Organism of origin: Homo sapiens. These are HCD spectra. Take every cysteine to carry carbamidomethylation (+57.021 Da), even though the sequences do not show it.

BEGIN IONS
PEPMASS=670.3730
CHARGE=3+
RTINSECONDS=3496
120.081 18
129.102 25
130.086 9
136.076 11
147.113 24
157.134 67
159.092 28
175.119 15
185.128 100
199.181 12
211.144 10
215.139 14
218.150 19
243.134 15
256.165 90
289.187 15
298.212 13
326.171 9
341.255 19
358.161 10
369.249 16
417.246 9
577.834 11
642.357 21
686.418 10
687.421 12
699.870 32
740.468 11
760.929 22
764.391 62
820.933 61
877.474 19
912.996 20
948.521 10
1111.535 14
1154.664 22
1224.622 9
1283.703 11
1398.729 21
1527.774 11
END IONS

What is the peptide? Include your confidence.
LAALLEDEGGSGRPLLQAAK
P(correct): 99%
Other candidates: none

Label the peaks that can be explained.
129.102 = y(1)-H2O, 130.086 = y(1)-NH3, 147.113 = y(1), 157.134 = a(2), 185.128 = b(2), 211.144 = internal PL, 215.139 = internal LE-CO, 218.150 = y(2), 243.134 = internal LE, 256.165 = b(3), 289.187 = y(3), 298.212 = internal ALL, 341.255 = a(4), 358.161 = internal LED, 369.249 = b(4), 417.246 = y(4), 577.834 = y(12)++, 642.357 = y(13)++, 699.870 = y(14)++, 740.468 = y(7), 764.391 = y(15)++, 820.933 = y(16)++, 877.474 = y(17)++, 912.996 = y(18)++, 948.521 = y(19)++, 1154.664 = y(12), 1283.703 = y(13), 1398.729 = y(14), 1527.774 = y(15)

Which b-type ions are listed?
b2, b3 and b4.